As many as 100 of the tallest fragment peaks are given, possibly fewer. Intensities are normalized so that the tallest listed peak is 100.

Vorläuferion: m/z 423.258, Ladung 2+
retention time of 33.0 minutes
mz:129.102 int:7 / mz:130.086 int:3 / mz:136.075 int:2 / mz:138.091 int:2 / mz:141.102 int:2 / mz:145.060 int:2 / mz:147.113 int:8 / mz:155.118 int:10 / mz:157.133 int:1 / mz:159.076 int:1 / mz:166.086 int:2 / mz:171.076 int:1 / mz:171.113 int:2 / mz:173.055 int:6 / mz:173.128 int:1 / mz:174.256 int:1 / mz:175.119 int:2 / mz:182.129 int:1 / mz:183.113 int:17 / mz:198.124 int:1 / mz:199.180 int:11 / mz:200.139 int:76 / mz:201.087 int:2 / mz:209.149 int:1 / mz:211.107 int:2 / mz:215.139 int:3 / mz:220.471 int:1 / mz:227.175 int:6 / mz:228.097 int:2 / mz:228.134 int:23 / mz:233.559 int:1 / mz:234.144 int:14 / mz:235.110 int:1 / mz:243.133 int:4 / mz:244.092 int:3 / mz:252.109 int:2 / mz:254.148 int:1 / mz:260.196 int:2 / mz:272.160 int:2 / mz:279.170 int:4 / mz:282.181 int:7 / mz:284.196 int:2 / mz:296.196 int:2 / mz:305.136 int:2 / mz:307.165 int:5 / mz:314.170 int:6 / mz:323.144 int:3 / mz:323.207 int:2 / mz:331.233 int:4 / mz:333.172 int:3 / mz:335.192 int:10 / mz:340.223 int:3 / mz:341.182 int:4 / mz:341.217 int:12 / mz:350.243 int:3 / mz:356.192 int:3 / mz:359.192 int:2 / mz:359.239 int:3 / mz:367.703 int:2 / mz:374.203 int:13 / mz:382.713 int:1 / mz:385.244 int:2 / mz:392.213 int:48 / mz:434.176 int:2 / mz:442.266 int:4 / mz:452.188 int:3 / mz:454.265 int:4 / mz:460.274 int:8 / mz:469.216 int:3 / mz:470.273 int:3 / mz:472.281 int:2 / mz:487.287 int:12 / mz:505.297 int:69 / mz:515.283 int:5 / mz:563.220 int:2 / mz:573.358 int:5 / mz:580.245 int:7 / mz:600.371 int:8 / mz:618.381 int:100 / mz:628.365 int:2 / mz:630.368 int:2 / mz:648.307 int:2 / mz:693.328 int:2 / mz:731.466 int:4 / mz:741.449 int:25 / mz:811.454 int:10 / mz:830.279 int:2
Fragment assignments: 147.113: y1; 234.144: y2; 335.192: y3; 392.213: y4; 505.297: y5; 618.381: y6; 731.466: y7; 228.134: b2; 341.217: b3; 129.102: y1-18; 130.086: y1-17; 374.203: y4-18; 487.287: y5-18; 600.371: y6-18; 211.107: b2-17; 323.207: b3-18; 200.139: a2; 159.076: internal GT; 171.113: internal IG; 199.180: internal LI-28; 227.175: internal LI; 254.148: internal IGT-18; 272.160: internal IGT; 284.196: internal IIG; 359.192: internal IGTS; 385.244: internal IIGT
Leading candidate: NLIIGTSK
Certainty: 0.99
Theoretical neutral mass: 844.5018 Da
Share of listed intensity explained: 67%
Bonds covered: 7 of 7
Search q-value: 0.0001
From protein: Pyrroline-5-carboxylate reductase (proC, Q99TZ0)
Species: Staphylococcus aureus
Order taken from the database: none
Another precursor seems to contribute: ANHEQIIEAIK (3+), giving 260.196: y2; 323.144: b3; 331.233: y3; 452.188: b4; 460.274: y4; 573.358: y5; 580.245: b5; 693.328: b6

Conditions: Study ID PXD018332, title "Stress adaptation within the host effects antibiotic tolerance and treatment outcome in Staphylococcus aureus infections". organism=Staphylococcus aureus. Sample conditions: extract: insoluble protein fraction, trypsin digest. Digestion protease: trypsin. Measured on Q Exactive.